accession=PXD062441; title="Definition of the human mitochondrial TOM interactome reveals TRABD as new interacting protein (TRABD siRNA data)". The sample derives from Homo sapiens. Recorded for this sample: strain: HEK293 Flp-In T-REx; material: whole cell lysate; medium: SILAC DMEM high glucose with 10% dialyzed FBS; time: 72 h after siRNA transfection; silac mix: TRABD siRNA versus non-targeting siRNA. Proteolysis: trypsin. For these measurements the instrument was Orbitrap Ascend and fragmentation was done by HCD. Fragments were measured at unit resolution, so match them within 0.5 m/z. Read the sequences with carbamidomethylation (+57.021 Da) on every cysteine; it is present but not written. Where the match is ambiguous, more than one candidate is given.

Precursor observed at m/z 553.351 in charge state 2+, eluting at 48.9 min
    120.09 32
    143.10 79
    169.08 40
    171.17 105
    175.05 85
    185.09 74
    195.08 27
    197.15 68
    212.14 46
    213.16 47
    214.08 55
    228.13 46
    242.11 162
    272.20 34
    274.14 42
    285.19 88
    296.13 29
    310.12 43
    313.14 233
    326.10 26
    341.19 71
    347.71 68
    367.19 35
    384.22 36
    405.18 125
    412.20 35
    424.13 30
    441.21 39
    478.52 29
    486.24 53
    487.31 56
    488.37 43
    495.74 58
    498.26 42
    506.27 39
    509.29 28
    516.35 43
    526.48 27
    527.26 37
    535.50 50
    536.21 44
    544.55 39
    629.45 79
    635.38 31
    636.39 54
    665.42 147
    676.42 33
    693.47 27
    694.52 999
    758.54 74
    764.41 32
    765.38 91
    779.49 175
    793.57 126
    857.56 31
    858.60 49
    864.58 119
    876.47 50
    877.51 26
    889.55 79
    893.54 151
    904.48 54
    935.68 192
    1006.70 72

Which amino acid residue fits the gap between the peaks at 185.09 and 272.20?
Measured gap 87.11 versus residue mass 87.03: a match to serine (S).

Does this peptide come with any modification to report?
Yes, this peptide carries a heavy SILAC label on R11.

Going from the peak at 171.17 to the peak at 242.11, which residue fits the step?
Observed 70.94, residue mass 71.04, matched to alanine (A).

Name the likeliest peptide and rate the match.
1) VAAAVPVIISR(+10.01): 0.99

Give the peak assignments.
| m/z | ion |
|---|---|
| 143.10 | a2 |
| 171.17 | b2 |
| 185.09 | y1 |
| 242.11 | b3 |
| 272.20 | y2 |
| 285.19 | a4 |
| 313.14 | b4 |
| 367.19 | y3-H2O |
| 509.29 | b6 |
| 676.42 | y6-H2O |
| 693.47 | a8 |
| 694.52 | y6 |
| 793.57 | y7 |
| 864.58 | y8 |
| 893.54 | a10 |
| 935.68 | y9 |
| 1006.70 | y10 |

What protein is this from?
Dr1-associated corepressor (DRAP1, Q14919), residues 30 to 40.

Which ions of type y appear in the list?
y1, y2, y6, y7, y8, y9 and y10.

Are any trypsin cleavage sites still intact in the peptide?
No missed cleavages.

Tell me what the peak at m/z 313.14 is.
The ion at m/z 313.14 is b4, corresponding to the first 4 residues (VAAA), charge 1+.